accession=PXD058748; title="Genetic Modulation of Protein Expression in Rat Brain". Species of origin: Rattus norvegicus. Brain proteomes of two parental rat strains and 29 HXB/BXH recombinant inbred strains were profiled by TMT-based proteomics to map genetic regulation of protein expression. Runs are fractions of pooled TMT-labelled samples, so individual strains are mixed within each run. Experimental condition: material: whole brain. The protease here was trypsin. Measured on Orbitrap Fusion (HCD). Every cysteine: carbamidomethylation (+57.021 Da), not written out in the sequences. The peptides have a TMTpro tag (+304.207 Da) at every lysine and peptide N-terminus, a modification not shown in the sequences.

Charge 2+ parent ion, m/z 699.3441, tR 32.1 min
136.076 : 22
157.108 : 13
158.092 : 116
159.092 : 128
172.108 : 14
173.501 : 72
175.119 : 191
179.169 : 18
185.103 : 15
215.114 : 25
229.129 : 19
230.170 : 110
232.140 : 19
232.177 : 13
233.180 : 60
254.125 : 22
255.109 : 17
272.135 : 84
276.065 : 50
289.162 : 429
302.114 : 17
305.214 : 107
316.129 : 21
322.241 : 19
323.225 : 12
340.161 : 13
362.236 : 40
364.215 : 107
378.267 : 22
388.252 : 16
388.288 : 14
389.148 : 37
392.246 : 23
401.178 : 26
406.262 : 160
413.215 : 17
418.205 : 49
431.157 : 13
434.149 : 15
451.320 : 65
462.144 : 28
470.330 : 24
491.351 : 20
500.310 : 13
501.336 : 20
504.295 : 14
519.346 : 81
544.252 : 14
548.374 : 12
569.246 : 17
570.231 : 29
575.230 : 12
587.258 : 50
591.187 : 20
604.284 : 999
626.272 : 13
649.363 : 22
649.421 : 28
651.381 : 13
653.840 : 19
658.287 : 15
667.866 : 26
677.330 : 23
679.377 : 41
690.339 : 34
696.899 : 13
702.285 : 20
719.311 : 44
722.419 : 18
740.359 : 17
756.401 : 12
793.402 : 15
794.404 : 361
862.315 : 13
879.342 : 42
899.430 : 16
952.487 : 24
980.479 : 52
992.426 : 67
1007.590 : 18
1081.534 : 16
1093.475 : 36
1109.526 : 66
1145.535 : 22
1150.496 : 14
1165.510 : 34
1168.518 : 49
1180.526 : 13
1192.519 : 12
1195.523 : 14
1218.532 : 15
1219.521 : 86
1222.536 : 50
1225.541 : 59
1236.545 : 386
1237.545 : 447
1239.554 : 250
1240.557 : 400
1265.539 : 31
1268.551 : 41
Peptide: TICDWEGGR
Probability: 0.99
Mods: only the fixed ones
Precursor error: +0.5 ppm
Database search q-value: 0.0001
Source protein: Cytoplasmic FMR1-interacting protein (Cyfip2, A0A0G2JT63)
Residues: 516-524
Taxon: Rattus norvegicus
Measured neutral mass: 1396.674 Da
Order taken from the database: none
Identified fragments: 604.284 [y5] | 289.162 [y3] | 794.404 [b4] | 175.119 [y1] | 406.262 [b1] | 159.092 [Imm-W] | 158.092 [y1-NH3] | 305.214 [tag ion] | 272.135 [y3-NH3] | 519.346 [b2] | 992.426 [y8] | 1109.526 [b6] | 980.479 [b5] | 276.065 [internal CD] | 587.258 [y5-NH3] | 418.205 [y4] | 719.311 [y6] | 879.342 [y7] | 679.377 [b3] | 389.148 [internal ICD] | 690.339 [prec-H2O 2+] | 462.144 [internal CDW] | 401.178 [y4-NH3] | 215.114 [y2-NH3] | 952.487 [a5] | 378.267 [a1] | 316.129 [internal WE] | 501.336 [b2-H2O] | 702.285 [y6-NH3] | 491.351 [a2] | 591.187 [internal CDWE] | 232.140 [y2] | 302.114 [internal DW] | 1081.534 [a6] | 862.315 [y7-NH3] | 651.381 [a3] | 157.108 [y1-H2O] | 431.157 [internal DWE] | 575.230 [internal ICDW]